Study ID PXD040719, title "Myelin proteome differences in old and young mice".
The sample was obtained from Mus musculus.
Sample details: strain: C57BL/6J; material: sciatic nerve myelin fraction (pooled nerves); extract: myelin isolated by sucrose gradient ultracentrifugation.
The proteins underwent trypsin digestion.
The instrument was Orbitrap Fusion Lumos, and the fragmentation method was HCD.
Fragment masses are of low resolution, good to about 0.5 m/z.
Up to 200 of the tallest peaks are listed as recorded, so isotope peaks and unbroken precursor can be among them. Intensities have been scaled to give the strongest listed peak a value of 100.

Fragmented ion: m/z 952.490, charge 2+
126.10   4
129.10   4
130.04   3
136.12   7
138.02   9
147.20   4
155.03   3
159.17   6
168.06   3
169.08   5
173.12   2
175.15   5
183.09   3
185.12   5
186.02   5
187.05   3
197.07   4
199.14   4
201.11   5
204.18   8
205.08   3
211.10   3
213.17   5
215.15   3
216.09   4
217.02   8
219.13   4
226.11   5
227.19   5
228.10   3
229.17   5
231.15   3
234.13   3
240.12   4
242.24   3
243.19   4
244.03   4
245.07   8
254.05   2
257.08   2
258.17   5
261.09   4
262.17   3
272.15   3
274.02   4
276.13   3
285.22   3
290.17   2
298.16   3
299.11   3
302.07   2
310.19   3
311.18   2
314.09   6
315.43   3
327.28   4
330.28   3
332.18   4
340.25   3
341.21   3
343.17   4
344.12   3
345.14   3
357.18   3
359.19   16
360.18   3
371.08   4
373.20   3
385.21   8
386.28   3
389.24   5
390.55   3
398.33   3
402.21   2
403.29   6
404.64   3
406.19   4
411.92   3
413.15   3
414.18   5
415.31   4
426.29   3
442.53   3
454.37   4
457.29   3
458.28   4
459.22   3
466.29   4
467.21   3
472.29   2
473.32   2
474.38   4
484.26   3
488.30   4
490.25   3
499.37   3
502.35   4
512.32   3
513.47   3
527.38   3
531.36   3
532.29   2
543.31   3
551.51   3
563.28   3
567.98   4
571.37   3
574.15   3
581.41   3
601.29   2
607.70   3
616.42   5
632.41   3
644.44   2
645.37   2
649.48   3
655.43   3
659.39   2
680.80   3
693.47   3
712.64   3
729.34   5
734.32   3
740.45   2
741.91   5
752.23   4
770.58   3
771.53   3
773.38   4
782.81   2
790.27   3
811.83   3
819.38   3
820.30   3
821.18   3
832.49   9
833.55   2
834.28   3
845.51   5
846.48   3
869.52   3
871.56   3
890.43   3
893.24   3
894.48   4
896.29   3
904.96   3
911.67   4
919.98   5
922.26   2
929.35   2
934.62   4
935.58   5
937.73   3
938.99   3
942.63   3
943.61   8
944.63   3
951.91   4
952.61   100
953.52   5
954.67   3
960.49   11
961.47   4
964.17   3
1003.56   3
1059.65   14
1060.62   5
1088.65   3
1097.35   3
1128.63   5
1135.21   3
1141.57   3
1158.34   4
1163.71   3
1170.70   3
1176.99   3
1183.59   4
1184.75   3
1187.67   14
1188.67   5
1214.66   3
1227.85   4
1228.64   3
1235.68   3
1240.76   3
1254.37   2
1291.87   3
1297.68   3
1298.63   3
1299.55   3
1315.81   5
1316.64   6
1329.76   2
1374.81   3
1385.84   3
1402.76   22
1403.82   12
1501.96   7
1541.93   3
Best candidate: MLSAVSQQVQCIQEALR (prob. 99%)
Monoisotopic mass: 1902.9656 Da | Matched intensity: 22% | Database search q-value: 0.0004 | From protein: Cytoplasmic dynein 1 heavy chain 1 (Dync1h1, Q9JHU4) | Residues: 1965-1981 | Species: Mus musculus | Stretches of unproven order: M1-L2, C11-I12, A15-L16
Peaks accounted for: y1 175.15, b2 245.07, b3 332.18, y3 359.19, y3+i 360.18, b4-18 385.21, b4-18+i 386.28, b4 403.29, y4 488.30, b5 502.35, b6-18 571.37, y5 616.42, y7 832.49, y7+i 833.55, b8 845.51, b8+i 846.48, parent-18^2 943.61, y8 960.49, y8+i 961.47, y9 1059.65, y9+i 1060.62, y10 1187.67, y10+i 1188.67, y11 1315.81, y12 1402.76, y12+i 1403.82, y13 1501.96